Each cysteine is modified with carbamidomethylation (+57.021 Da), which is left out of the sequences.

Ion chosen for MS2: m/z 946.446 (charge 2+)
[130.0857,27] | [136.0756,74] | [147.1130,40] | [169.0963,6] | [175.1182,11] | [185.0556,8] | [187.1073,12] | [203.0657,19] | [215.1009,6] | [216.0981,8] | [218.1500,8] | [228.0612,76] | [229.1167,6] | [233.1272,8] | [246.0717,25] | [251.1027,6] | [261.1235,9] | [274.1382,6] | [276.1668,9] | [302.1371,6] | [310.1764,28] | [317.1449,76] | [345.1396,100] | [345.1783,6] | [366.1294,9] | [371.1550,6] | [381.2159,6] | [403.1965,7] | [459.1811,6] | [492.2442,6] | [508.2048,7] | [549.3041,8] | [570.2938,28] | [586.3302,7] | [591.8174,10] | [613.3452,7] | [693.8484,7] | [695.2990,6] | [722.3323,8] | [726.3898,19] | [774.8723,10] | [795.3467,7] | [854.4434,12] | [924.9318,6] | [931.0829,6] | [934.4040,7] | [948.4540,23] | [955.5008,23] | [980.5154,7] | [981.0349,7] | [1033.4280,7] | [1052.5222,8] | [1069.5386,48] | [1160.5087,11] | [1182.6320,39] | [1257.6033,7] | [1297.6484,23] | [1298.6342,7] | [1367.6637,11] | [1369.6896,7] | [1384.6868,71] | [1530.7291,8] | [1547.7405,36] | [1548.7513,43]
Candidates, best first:
- (+43.01)-SDVYSDLNTQRPYYK (near certain)
Mods: carbamylation on the N-terminus
Molecular formula: C83H122N22O29
Bonds covered: 12 of 14
Protein: TYRO protein tyrosine kinase-binding protein (TYROBP, O43914)
Residues: 99-113
Stretches of unproven order: S1-D2, P12-Y13
Peaks accounted for: 130.09 y1-NH3; 136.08 Y immonium; 147.11 y1; 185.06 SD-H2O internal; 187.11 DV-CO internal; 203.07 SD internal; 215.10 DV internal; 216.10 NT internal; 228.06 b2-H2O; 229.12 DL internal; 233.13 PY-CO internal; 246.07 b2; 251.10 YS internal; 261.12 PY internal; 310.18 y2; 317.14 a3; 345.14 b3; 366.13 YSD internal; 508.20 b4; 570.29 y4; 591.82 y9++; 726.39 y5; 854.44 y6; 955.50 y7; 1052.52 y8-NH3; 1069.54 y8; 1182.63 y9; 1297.65 y10; 1367.66 y11-NH3; 1384.69 y11; 1530.73 y12-NH3; 1547.74 y12; 1548.75 y12 iso1

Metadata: The sample was obtained from Homo sapiens. Cleaved with trypsin. Spectra were acquired by HCD fragmentation.